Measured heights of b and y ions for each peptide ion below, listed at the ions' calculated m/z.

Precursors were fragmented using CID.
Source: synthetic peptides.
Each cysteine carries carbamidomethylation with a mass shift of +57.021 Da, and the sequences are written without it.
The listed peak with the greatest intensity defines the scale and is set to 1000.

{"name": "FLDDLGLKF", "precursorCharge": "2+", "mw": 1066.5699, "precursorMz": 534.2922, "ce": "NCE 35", "msms": {"166.086": [178, "y1"], "232.647": [8, "y4++"], "261.160": [203, "b2"], "289.189": [3, "y5++"], "294.181": [469, "y2"], "376.187": [67, "b3"], "404.216": [10, "y7++"], "407.265": [398, "y3"], "451.753": [1000, "b8++"], "460.758": [71, "y8++"], "464.287": [176, "y4"], "491.214": [99, "b4"], "577.371": [104, "y5"], "604.298": [103, "b5"], "661.319": [823, "b6"], "692.398": [74, "y6"], "774.403": [985, "b7"], "807.425": [929, "y7"], "902.498": [578, "b8"], "920.509": [57, "y8"]}}

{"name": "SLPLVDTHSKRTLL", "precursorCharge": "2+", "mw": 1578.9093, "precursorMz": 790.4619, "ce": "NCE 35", "msms": {"245.186": [1, "y2"], "298.176": [9, "b3"], "346.234": [4, "y3"], "411.260": [23, "b4"], "432.235": [2, "b8++"], "478.288": [15, "y8++"], "502.335": [62, "y4"], "510.329": [23, "b5"], "535.801": [16, "y9++"], "585.336": [68, "y10++"], "617.849": [43, "b11++"], "630.430": [41, "y5"], "668.373": [42, "b12++"], "690.404": [1000, "y12++"], "717.462": [108, "y6"], "724.915": [259, "b13++"], "726.403": [67, "b7"], "746.946": [53, "y13++"], "854.521": [80, "y7"], "863.462": [36, "b8"], "950.494": [19, "b9"], "955.568": [250, "y8"], "1070.595": [198, "y9"], "1078.589": [37, "b10"], "1169.664": [62, "y10"], "1234.690": [7, "b11"], "1282.748": [21, "y11"], "1335.738": [2, "b12"], "1379.801": [40, "y12"], "1448.822": [1, "b13"]}}

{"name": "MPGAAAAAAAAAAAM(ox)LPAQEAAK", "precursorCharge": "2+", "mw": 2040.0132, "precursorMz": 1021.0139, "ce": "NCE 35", "msms": {"289.187": [9, "y3"], "357.159": [14, "b4"], "418.230": [39, "y4"], "428.196": [16, "b5"], "499.233": [39, "b6"], "546.288": [32, "y5"], "570.270": [38, "b7"], "594.308": [8, "y12++"], "617.325": [31, "y6"], "641.308": [94, "b8"], "665.345": [14, "y14++"], "712.345": [131, "b9"], "714.378": [1000, "y7"], "736.382": [8, "y16++"], "783.382": [205, "b10"], "807.419": [39, "y18++"], "827.462": [402, "y8"], "854.419": [292, "b11"], "878.457": [26, "y20++"], "906.967": [42, "y21++"], "925.456": [418, "b12"], "955.494": [52, "y22++"], "974.498": [429, "y9"], "996.493": [333, "b13"], "1045.535": [610, "y10"], "1067.530": [258, "b14"], "1116.572": [646, "y11"], "1187.609": [441, "y12"], "1214.566": [321, "b15"], "1258.646": [379, "y13"], "1327.650": [743, "b16"], "1329.683": [290, "y14"], "1400.720": [200, "y15"], "1424.703": [23, "b17"], "1471.757": [107, "y16"], "1495.740": [39, "b18"], "1542.794": [53, "y17"], "1613.832": [54, "y18"], "1623.798": [79, "b19"], "1684.869": [18, "y19"], "1752.841": [66, "b20"], "1755.906": [4, "y20"], "1812.927": [5, "y21"], "1823.878": [46, "b21"], "1894.915": [26, "b22"]}}

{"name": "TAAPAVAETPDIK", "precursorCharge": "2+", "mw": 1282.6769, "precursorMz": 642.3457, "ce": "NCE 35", "msms": {"244.129": [43, "b3"], "260.197": [43, "y2"], "341.182": [6, "b4"], "375.224": [2, "y3"], "387.206": [1, "y7++"], "412.219": [21, "b5"], "436.740": [1, "y8++"], "472.258": [124, "y9++"], "472.277": [124, "y4"], "511.287": [133, "b6"], "520.785": [1000, "y10++"], "556.303": [309, "y11++"], "573.324": [69, "y5"], "582.325": [49, "b7"], "591.822": [4, "y12++"], "702.367": [95, "y6"], "711.367": [42, "b8"], "773.404": [252, "y7"], "812.415": [88, "b9"], "872.472": [76, "y8"], "909.468": [2, "b10"], "943.509": [24, "y9"], "1024.495": [24, "b11"], "1040.562": [240, "y10"], "1111.599": [41, "y11"], "1137.579": [26, "b12"], "1182.636": [1, "y12"]}}

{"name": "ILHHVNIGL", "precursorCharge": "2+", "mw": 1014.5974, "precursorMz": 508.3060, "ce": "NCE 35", "msms": {"189.123": [101, "y2"], "227.175": [45, "b2"], "251.150": [2, "b4++"], "302.207": [90, "y3"], "357.706": [162, "b6++"], "364.234": [43, "b3"], "395.222": [82, "y7++"], "414.248": [962, "b7++"], "416.250": [68, "y4"], "442.759": [1000, "b8++"], "451.764": [121, "y8++"], "501.293": [42, "b4"], "515.319": [10, "y5"], "600.362": [154, "b5"], "652.378": [57, "y6"], "714.405": [292, "b6"], "789.437": [198, "y7"], "827.489": [248, "b7"], "884.510": [82, "b8"], "902.521": [26, "y8"]}}

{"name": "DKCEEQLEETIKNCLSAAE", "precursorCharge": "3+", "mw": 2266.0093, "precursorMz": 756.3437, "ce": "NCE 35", "msms": {"219.098": [29, "y2"], "244.129": [8, "b2"], "267.105": [3, "b4++"], "290.135": [21, "y3"], "377.167": [51, "y4"], "395.655": [3, "b6++"], "404.160": [2, "b3"], "452.197": [14, "b7++"], "490.251": [26, "y5"], "503.255": [12, "y9++"], "516.719": [22, "b8++"], "533.202": [3, "b4"], "553.779": [5, "y10++"], "581.240": [26, "b9++"], "631.764": [103, "b10++"], "650.281": [40, "y6"], "662.245": [44, "b5"], "682.822": [148, "y12++"], "688.306": [191, "b11++"], "739.364": [60, "y13++"], "764.324": [30, "y7"], "790.304": [19, "b6"], "809.375": [40, "b13++"], "867.914": [107, "y15++"], "889.390": [125, "b14++"], "892.419": [145, "y8"], "903.388": [41, "b7"], "932.436": [13, "y16++"], "945.932": [632, "b15++"], "989.448": [361, "b16++"], "1005.503": [22, "y9"], "1012.451": [168, "y17++"], "1024.967": [1000, "b17++"], "1032.430": [25, "b8"], "1060.485": [808, "b18++"], "1076.498": [4, "y18++"], "1106.551": [13, "y10"], "1161.473": [15, "b9"], "1235.594": [13, "y11"], "1262.521": [21, "b10"], "1364.636": [3, "y12"], "1375.605": [53, "b11"], "1477.720": [1, "y13"]}}

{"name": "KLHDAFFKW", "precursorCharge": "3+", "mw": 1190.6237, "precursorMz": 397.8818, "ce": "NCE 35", "msms": {"190.126": [55, "b3++"], "205.097": [329, "y1"], "240.634": [62, "y3++"], "242.186": [44, "b2"], "247.640": [470, "b4++"], "283.158": [813, "b5++"], "314.168": [417, "y4++"], "333.192": [132, "y2"], "349.687": [193, "y5++"], "356.692": [495, "b6++"], "379.245": [273, "b3"], "407.200": [21, "y6++"], "430.227": [74, "b7++"], "475.730": [130, "y7++"], "480.261": [811, "y3"], "494.272": [715, "b4"], "494.274": [715, "b8++"], "532.272": [407, "y8++"], "565.309": [80, "b5"], "627.329": [1000, "y4"], "698.366": [297, "y5"], "712.378": [29, "b6"], "813.393": [26, "y6"], "859.446": [92, "b7"], "950.452": [2, "y7"]}}

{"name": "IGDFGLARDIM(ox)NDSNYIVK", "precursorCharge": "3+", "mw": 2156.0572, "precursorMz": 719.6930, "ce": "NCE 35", "msms": {"246.181": [28, "y2"], "286.140": [102, "b3"], "359.265": [34, "y3"], "362.205": [18, "y6++"], "415.730": [12, "b8++"], "433.208": [50, "b4"], "473.243": [90, "b9++"], "490.230": [155, "b5"], "522.329": [45, "y4"], "529.785": [79, "b10++"], "550.258": [103, "y9++"], "603.303": [287, "b11++"], "603.314": [287, "b6"], "606.800": [117, "y10++"], "636.372": [48, "y5"], "660.324": [66, "b12++"], "664.314": [55, "y11++"], "674.351": [128, "b7"], "723.404": [21, "y6"], "742.364": [201, "y12++"], "761.354": [8, "b14++"], "777.883": [682, "y13++"], "830.452": [46, "b8"], "834.425": [290, "y14++"], "838.430": [90, "y7"], "862.935": [1000, "y15++"], "899.907": [68, "b16++"], "945.479": [90, "b9"], "952.473": [284, "y8"], "993.983": [266, "y17++"], "1005.983": [86, "b18++"], "1022.494": [634, "y18++"], "1058.563": [105, "b10"], "1099.509": [124, "y9"], "1205.598": [18, "b11"], "1212.593": [23, "y10"]}}